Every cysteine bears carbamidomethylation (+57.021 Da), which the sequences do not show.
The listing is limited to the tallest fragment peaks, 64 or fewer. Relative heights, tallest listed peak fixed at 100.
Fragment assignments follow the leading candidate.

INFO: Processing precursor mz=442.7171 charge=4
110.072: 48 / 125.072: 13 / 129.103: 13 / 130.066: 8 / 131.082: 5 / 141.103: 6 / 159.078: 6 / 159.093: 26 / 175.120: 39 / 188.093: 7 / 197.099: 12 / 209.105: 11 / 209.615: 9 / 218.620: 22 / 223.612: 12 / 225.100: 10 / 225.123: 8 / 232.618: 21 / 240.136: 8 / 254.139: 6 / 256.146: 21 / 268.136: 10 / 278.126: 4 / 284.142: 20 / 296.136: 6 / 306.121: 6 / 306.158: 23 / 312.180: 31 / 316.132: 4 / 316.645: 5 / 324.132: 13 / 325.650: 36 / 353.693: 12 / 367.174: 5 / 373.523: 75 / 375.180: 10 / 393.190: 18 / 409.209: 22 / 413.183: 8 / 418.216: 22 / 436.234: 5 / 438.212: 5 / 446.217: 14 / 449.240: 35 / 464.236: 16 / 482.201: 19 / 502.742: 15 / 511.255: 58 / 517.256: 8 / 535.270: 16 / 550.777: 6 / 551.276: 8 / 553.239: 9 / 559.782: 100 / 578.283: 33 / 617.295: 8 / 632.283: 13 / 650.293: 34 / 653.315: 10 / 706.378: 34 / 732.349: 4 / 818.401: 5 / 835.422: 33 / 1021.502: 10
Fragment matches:
  175.120 y1
  312.180 y2
  449.240 y3
  225.123 y3^2
  578.283 y4
  706.378 y5
  353.693 y5^2
  835.422 y6
  418.216 y6^2
  1021.502 y7
  511.255 y7^2
  559.782 y8^2
  373.523 y8^3
  617.295 y9^2
  306.158 b3
  393.190 b4
  197.099 b4^2
  232.618 b5^2
  535.270 b6
  268.136 b6^2
  650.293 b7
  325.650 b7^2
  818.401 y6-17
  409.209 y6-18^2
  502.742 y7-17^2
  550.777 y8-18^2
  375.180 b4-18
  188.093 b4-18^2
  446.217 b5-18
  223.612 b5-18^2
  517.256 b6-18
  632.283 b7-18
  316.645 b7-18^2
  141.103 a2
  438.212 precursor-18^4
  131.082 int(SA-28)
  159.078 int(SA)
  209.105 int(AH)
  225.100 int(HS)
  256.146 int(PW-28)
  278.126 int(AHS-18)
  284.142 int(PW)
  296.136 int(AHS)
  316.132 int(WE)
  367.174 int(AHSA)
  413.183 int(PWE)
  110.072 immonium H
  159.093 immonium W
Top candidate: PAHSAADPWEKEHHR (0.99)
Calculated monoisotopic mass: 1766.8237 Da; Intensity explained: 85%; From protein: Protein PIMREG (PIMREG, Q9BSJ6); Taxon: Homo sapiens; Neutral mass: 1766.839 Da

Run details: organism=Homo sapiens. The fragmentation method was HCD.